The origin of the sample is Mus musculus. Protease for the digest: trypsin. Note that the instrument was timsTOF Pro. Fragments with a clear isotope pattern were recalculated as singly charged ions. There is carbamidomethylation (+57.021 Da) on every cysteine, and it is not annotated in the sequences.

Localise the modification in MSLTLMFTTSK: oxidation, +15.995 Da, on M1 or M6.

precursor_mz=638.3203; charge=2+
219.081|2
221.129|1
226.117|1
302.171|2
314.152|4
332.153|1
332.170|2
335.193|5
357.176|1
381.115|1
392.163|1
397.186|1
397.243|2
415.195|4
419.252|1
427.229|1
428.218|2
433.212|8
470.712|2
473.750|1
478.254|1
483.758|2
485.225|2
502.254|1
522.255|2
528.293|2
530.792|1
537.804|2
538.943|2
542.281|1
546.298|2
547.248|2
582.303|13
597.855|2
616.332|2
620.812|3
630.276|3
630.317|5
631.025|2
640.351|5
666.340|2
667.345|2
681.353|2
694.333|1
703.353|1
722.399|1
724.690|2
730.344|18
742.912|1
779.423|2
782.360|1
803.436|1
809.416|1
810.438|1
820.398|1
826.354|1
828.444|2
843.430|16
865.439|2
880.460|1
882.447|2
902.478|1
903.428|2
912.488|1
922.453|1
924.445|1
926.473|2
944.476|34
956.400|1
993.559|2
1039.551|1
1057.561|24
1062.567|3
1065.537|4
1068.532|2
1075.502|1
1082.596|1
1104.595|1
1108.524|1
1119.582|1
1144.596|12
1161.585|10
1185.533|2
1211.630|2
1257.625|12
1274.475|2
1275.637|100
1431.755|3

The modification resides on M6; written in full, MSLTLM[Oxidation]FTTSK. M6, not M1, is consistent with y6 at 730.344, y8 at 944.476 and y9 at 1057.561.

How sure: firm
Explained peaks:
b2	219.081
int. SLT	302.171
b3-H2O	314.152
b3	332.170
y3	335.193
b4	433.212
b5-H2O	528.293
b5	546.298
y6	730.344
y7	843.430
y8-H2O	926.473
y8	944.476
y9-CH4SO	993.559
y9-H2O	1039.551
y9	1057.561
b10-CH4SO	1065.537
y10	1144.596
prec	1275.637